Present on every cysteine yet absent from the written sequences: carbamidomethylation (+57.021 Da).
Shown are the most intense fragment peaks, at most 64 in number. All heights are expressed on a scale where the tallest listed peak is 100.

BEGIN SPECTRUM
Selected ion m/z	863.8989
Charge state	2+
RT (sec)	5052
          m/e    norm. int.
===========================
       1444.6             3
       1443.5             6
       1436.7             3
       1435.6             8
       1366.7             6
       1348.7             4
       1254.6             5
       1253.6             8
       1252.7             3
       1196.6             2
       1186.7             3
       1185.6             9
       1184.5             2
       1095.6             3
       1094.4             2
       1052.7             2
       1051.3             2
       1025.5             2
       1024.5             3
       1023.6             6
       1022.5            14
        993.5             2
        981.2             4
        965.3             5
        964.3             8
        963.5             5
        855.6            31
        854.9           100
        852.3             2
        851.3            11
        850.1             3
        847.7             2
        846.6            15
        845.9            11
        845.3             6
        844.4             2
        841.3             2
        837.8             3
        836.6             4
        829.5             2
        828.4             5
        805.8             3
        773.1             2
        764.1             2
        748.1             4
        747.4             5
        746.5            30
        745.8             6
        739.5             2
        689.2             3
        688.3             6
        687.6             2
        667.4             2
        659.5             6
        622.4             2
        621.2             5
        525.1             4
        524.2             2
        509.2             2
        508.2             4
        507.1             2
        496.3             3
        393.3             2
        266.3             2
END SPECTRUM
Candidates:
  QYSYYYISYDDLK(+6) 99%
Theoretical neutral mass: 1725.7869 Da
Precursor error: -2.1 ppm
Backbone bonds with an ion: 8 of 12
Source protein: Vacuolar transporter chaperone complex subunit 4 (VTC4, P47075)
Position in protein: 14-26
Taxon: Saccharomyces cerevisiae
Neutral mass: 1725.783 Da
Residues whose order the peaks leave open: Q1-Y2, Y6-I7, L12-K13
Annotated peaks: 266.3 y2 | 496.3 y4 | 659.5 y5 | 746.5 y6 | 1022.5 y8 | 1185.6 y9 | 1348.7 y10 | 1435.6 y11 | 841.3 y7-H2O | 524.2 b4-H2O | 688.3 b5-NH3 | 851.3 b6-NH3 | 963.5 b7-H2O | 964.3 b7-NH3 | 1051.3 b8-NH3 | 1443.5 b11-H2O | 854.9 precursor-H2O²⁺ | 689.2 b5-NH3 M+1 | 747.4 y6 M+1 | 852.3 b6-NH3 M+1 | 965.3 b7-NH3 M+1 | 1023.6 y8 M+1 | 1186.7 y9 M+1 | 1436.7 y11 M+1

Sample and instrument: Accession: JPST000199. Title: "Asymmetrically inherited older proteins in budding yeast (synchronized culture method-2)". Source organism: Saccharomyces cerevisiae. Recorded for this sample: run type: fraction series; material: mother cells; time: one synchronized cell cycle from virgin G1 cells; fraction: 4. The digestion used trypsin. Run on LTQ Orbitrap. Expect fragment mass errors of up to 0.5 m/z.